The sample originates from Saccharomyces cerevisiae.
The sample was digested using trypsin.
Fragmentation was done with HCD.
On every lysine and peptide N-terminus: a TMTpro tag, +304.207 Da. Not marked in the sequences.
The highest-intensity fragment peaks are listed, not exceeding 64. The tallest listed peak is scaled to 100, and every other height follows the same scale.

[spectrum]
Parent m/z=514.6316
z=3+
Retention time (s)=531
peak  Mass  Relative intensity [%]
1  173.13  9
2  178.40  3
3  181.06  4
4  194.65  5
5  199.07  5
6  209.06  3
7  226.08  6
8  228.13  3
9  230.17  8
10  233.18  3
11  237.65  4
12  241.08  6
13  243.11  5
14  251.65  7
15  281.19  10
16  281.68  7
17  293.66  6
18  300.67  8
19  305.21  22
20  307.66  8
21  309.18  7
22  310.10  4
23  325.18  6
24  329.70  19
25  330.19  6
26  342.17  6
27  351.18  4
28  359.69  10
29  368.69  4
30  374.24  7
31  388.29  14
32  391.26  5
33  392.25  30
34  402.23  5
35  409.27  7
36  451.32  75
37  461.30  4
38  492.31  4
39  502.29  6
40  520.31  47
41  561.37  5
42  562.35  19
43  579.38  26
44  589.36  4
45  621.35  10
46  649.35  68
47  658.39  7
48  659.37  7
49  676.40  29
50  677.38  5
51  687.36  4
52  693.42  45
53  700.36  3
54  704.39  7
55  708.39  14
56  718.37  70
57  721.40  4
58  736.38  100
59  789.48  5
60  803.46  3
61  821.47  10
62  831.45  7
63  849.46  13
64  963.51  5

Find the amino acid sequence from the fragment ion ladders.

The precursor at m/z 514.6316, charge 3+, has a neutral mass of 1540.873 Da.

The y series is read from the C-terminus and starts from water plus a proton (19.018):
y1 451.32: +432.30 = K(+304.21)
y2 579.38: +128.06 = Q
y3 693.42: +114.04 = N
Final y -> MH+: 848.46 = an open gap

b-ion series, N-terminus onward, starting at 1.007 (a proton):
b1 392.25: +391.24 = S with the terminal +304.21
b2 520.31: +128.06 = Q
b3 649.35: +129.04 = E
b4 736.38: +87.03 = S
b5 849.46: +113.08 = L/I
b6 963.51: +114.05 = N
From the last b ion to the whole peptide (MH+ - H2O): 560.36 = perhaps K(+304.21) + Q (order unknown)

Peptide match SQESINQK; calc. mass 1540.871 Da. These steps cannot tell L from I.

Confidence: 0.99
Assignments: y(1) (451.32); y(2) (579.38); y(3) (693.42); b(1) (392.25); b(2) (520.31); b(3) (649.35); b(4) (736.38); b(5) (849.46); b(6) (963.51); y(2)-H2O (561.37); y(2)-NH3 (562.35); y(2)-NH3²⁺ (281.68); y(3)-NH3 (676.40); y(4)-NH3 (789.48); b(2)-H2O (502.29); b(4)-H2O (718.37); b(5)-H2O (831.45); a(2) (492.31); a(3) (621.35); a(4) (708.39); a(5) (821.47); internal IN (228.13); internal NQ (243.11); intact tag (305.21)